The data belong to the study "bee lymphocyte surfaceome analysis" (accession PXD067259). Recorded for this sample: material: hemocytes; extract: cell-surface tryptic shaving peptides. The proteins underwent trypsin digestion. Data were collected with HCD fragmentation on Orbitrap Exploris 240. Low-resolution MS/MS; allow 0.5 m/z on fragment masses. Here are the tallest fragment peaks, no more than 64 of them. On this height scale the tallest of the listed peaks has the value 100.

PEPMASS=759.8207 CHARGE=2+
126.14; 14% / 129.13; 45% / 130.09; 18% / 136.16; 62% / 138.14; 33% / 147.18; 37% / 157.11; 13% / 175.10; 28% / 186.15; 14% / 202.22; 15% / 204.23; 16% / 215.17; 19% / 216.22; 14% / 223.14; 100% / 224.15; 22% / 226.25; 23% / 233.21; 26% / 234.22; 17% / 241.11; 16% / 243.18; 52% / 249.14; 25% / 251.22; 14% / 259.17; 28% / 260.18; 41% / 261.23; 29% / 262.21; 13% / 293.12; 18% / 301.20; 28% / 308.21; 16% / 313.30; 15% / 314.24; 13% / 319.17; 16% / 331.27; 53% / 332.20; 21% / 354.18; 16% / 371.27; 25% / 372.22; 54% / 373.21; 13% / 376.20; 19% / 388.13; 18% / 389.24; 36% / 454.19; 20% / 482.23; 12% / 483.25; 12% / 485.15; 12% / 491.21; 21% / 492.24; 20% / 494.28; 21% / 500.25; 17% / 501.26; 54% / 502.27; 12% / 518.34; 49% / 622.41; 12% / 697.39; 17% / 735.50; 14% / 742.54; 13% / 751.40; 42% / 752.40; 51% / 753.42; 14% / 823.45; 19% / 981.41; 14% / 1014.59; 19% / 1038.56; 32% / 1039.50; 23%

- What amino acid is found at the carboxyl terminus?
  Lysine (K)

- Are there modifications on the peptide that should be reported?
  The answer is no.

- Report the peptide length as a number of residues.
  Its length is 15 residues.

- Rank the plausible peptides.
  SYGGSSASAPYDDNK [99%]

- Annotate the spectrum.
  147.18 (y1), 376.20 (y3), 491.21 (y4), 251.22 (b2), 308.21 (b3), 697.39 (b8), 129.13 (y1-18), 243.18 (y2-18), 233.21 (b2-18), 223.14 (a2), 136.16 (imm. Y)